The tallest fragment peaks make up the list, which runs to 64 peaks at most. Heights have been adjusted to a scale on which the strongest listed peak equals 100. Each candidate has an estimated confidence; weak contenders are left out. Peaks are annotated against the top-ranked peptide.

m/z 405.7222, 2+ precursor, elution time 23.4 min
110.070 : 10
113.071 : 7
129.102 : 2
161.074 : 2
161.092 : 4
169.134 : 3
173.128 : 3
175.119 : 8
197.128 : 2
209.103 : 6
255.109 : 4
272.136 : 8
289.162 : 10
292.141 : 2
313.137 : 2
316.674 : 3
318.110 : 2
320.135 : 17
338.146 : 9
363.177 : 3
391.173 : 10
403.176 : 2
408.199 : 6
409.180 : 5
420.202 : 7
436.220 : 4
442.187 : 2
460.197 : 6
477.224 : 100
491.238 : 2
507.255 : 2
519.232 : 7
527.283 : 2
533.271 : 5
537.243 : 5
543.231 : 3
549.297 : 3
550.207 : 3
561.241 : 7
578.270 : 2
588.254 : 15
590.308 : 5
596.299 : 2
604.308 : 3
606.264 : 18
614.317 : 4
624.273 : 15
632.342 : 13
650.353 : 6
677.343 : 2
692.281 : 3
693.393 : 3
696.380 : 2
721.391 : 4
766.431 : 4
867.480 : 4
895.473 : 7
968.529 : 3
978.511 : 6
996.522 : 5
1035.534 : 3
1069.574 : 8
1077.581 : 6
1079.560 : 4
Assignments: 161.09: y(2) +AA, 420.20: y(5) +TGT, 614.32: y(7) +PP, 197.13: b(2) +VP, 549.30: b(6), 650.35: b(7) +T, 721.39: b(8) +A, 596.30: y(7)-H2O, 632.34: b(7)-H2O, 169.13: a(2), 693.39: a(8)
Interpretation: VPPPTGTAA
P(correct): 0.85
Alternative assignments: anything else 0.15
Mods: none; Chemical formula: C36H59N9O12; Precursor mass error: +1.9 ppm; Explained intensity: 12%; Backbone bonds with an ion: 5 of 8; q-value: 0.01; Protein match: Protein capicua homolog (CIC, Q96RK0); Residues: 2446-2454; Organism: Homo sapiens; Precursor neutral mass: 809.430 Da; Stretches of unproven order: V1-P2, T5-G6
Probably mixed in: EAHAQSIGMNR (3+, m/z 405.20): 175.12: y(1), 289.16: y(2), 338.15: b(3), 409.18: b(4), 477.22: y(4), 537.24: b(5), 590.31: y(5), 624.27: b(6), 677.34: y(6)

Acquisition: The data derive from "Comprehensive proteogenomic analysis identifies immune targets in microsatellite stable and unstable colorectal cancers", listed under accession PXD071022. Species sampled: Homo sapiens. The sample: material: primary tumor tissue (colon); clinical group: colorectal adenocarcinoma; extract: HLA class I peptides (W6/32 immunoprecipitation). Take into account that no protease digestion was applied to these peptides. The mass spectrometer was Orbitrap Ascend.